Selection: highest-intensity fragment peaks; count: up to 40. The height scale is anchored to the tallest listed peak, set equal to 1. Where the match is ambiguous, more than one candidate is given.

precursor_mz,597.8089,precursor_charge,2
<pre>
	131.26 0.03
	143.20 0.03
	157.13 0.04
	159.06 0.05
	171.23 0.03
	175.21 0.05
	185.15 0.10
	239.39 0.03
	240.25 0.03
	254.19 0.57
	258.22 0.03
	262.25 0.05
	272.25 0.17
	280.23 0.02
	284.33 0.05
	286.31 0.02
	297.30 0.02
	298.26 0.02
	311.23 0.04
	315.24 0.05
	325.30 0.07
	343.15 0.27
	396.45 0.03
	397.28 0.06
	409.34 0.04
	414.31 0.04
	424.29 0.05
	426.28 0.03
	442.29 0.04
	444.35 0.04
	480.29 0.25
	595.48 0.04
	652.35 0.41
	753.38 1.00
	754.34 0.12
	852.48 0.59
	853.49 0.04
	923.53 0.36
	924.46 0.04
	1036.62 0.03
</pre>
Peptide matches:
1. GTLAVTGDAFSR - 99%
Mods: none | Calculated monoisotopic mass: 1193.6041 Da | Share of listed intensity explained: 88% | Measured neutral mass: 1193.603 Da | Residues whose order the peaks leave open: G1-T2
Annotation: a2 131.26, y1-18 157.13, b2 159.06, y1 175.21, b3-18 254.19, y2 262.25, b3 272.25, a4 315.24, b4-18 325.30, b4 343.15, y3 409.34, a5 414.31, b5-18 424.29, b5 442.29, y4 480.29, y5 595.48, y6 652.35, y7 753.38, y7 13C 754.34, y8 852.48, y8 13C 853.49, y9 923.53, y9 13C 924.46, y10 1036.62

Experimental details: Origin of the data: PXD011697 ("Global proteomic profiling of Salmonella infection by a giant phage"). Material from Salmonella phage SPN3US was analysed. Conditions of this sample: material: cells; medium: M9CA medium with glucose. The peptides result from digestion with trypsin. Spectrometer: Orbitrap Fusion Lumos. Fragments were measured at unit resolution, so match them within 0.5 m/z.